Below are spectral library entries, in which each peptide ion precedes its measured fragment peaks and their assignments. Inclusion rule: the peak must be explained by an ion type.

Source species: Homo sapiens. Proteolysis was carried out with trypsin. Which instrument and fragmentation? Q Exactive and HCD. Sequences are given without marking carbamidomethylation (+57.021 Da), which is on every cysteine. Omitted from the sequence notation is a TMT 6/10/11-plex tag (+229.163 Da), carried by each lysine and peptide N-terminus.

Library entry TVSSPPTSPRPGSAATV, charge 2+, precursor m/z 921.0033
230.170 48 intact tag
303.223 19 a1
331.218 55 b1
402.291 17 a2
430.286 37 b2
517.318 50 b3
576.355 10 a4
586.340 11 b4-H2O
602.314 10 y7
604.350 62 b4
619.326 16 y13++
620.345 12 b10++
855.467 15 y9
1140.600 41 y12
1237.650 100 y13
1324.683 39 y14
1411.713 52 y15
1510.777 15 y16
Confidence in the match: 99%

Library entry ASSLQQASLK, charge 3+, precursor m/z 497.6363
230.170 69 intact tag
301.207 11 b1
359.249 3 y1-NH3
376.276 100 y1
388.238 13 b2
447.276 17 a3
457.261 31 b3-H2O
475.271 90 b3
489.359 33 y2
560.359 18 a4
570.346 10 b4-H2O
576.392 54 y3
588.355 56 b4
647.430 25 y4
716.414 27 b5
775.489 6 y5
Confidence in the match: 99%

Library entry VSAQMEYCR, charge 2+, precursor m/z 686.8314
133.043 6 immonium C(cam)
136.076 15 immonium Y
158.092 4 y1-NH3
175.119 32 y1
230.170 100 intact tag
301.244 20 a1
318.123 21 y2-NH3
329.238 23 b1
335.149 4 y2
416.271 12 b2
459.312 5 a3
481.187 14 y3-NH3
487.307 21 b3
498.213 20 y3
587.371 5 a4
615.366 48 b4
718.412 4 a5
746.409 19 b5
758.295 4 y5
875.448 39 b6
886.355 9 y6
957.388 4 y7
1038.514 11 b7
1044.423 41 y8
Confidence in the match: 99%